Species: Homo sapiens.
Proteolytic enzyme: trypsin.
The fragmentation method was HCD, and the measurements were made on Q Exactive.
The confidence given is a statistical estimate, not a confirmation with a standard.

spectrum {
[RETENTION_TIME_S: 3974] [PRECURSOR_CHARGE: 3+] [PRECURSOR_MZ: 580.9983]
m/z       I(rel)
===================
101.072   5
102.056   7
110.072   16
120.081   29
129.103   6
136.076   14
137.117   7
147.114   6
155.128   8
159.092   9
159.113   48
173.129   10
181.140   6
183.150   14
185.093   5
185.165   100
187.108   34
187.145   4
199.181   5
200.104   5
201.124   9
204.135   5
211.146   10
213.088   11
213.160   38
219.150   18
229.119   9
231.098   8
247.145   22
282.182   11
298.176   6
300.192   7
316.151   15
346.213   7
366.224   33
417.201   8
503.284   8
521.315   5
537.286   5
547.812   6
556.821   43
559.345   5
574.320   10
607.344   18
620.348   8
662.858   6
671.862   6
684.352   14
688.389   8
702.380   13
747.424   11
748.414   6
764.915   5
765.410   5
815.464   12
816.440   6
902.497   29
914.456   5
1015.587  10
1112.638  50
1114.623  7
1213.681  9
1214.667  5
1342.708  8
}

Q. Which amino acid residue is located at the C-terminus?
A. Lysine (K).

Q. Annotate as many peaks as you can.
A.
185.165 → a2
1112.638 → y10
159.113 → int(SV-CO)
556.821 → y10(2+)
213.160 → b2
187.108 → int(SV)
366.224 → y3
902.497 → y8
607.344 → y11(2+)
110.072 → H immonium
316.151 → int(SVE)
183.150 → int(PL-CO)
702.380 → y6
815.464 → y7
213.088 → int(ET-H2O)
282.182 → b3-H2O
211.146 → int(PL)
173.129 → int(LS-CO)
1015.587 → y9
574.320 → y5
229.119 → int(VE)
1213.681 → y11
201.124 → int(LS)
417.201 → int(SVET)
231.098 → int(ET)
155.128 → y1
503.284 → y4
688.389 → b13(2+)
137.117 → y1-H2O
300.192 → b3
102.056 → E immonium
671.862 → y12(2+)
662.858 → y12-H2O(2+)
298.176 → int(PLS)
547.812 → y10-H2O(2+)
765.410 → y14(2+) M+1
101.072 → Q immonium
764.915 → y14(2+)
200.104 → int(QA)

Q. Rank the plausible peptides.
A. VLSVETPLSIQAHPNK[Label:13C(6)15N(2)] (99%)